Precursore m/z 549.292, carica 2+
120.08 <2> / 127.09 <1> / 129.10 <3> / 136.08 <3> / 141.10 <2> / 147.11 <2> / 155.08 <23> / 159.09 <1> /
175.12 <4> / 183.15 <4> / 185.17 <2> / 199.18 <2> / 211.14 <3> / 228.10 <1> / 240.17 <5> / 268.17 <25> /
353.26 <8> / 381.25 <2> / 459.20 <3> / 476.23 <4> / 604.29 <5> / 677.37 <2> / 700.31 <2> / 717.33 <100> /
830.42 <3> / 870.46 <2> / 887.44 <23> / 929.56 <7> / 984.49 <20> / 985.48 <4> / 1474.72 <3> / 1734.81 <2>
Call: IPGLP(+15.99)GAP(+15.99)GMR
Estimated confidence: 75%
Competing matches: IPGLP(+15.99)GAPGM(+15.99)R [15%]
Positional isomers that this scan does not fully resolve.
Source protein: Collagen alpha-4(IV) chain (COL4A4, P53420)
Residues: 1378-1388
Assigned peaks (top candidate): 127.09 = internal PG-CO; 155.08 = internal PG; 175.12 = y1; 183.15 = a2; 211.14 = b2; 240.17 = a3; 268.17 = b3; 353.26 = a4; 381.25 = b4; 459.20 = y4-NH3; 476.23 = y4; 604.29 = y6; 700.31 = y7-NH3; 717.33 = y7; 830.42 = y8; 887.44 = y9; 984.49 = y10

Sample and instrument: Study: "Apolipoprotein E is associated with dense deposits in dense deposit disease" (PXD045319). The sample analysed here came from Homo sapiens. The study compares the glomerular proteome of two forms of C3 glomerulopathy, dense deposit disease and C3 glomerulonephritis, to explain why deposits appear dense only in dense deposit disease. Glomeruli were laser-microdissected from kidney biopsies of patient cases and controls and analysed by label-free LC-MS/MS. Sample details: material: laser-microdissected glomeruli (FFPE kidney biopsy). Enzymatic digestion was performed using trypsin.